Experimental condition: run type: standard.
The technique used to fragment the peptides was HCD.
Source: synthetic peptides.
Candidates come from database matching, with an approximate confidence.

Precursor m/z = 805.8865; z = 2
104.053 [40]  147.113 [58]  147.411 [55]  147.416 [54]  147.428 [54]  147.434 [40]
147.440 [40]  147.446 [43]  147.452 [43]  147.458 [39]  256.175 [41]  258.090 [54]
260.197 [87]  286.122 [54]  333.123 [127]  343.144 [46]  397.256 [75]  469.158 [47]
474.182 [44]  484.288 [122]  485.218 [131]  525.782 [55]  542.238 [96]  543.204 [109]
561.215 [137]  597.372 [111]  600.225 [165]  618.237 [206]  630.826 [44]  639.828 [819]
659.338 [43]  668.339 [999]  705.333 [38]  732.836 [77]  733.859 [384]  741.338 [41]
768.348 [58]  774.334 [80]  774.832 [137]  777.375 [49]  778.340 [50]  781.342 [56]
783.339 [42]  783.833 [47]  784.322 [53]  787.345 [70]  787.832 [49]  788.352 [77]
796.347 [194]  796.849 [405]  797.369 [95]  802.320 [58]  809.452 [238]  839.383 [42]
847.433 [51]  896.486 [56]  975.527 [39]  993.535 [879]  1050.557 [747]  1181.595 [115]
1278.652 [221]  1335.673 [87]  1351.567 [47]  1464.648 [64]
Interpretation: GSMGPMGPSPDLSHIK (high, 99%)
Theoretical neutral mass: 1609.7592 Da; Observed mass: 1609.758 Da
Fragment ions: 668.339: y(13)++, 993.535: y(9), 639.828: y(12)++, 1050.557: y(10), 733.859: y(14)++, 809.452: y(7), 1278.652: y(12), 618.237: b(7), 600.225: b(7)-H2O, 561.215: b(6), 333.123: b(4), 484.288: y(4), 1181.595: y(11), 597.372: y(5), 543.204: b(6)-H2O, 797.369: parent-NH3++, 260.197: y(2), 1335.673: y(13), 732.836: b(15)++, 397.256: y(3), 1464.648: b(15), 147.113: y(1), 802.320: b(9), 896.486: y(8), 525.782: y(10)++, 258.090: b(3)-H2O, 286.122: internal-MGP, 777.375: y(15)++, 1351.567: b(14), 343.144: internal-GPMG, 630.826: y(12)-H2O++, 659.338: y(13)-H2O++, 104.053: imm M, 975.527: y(9)-H2O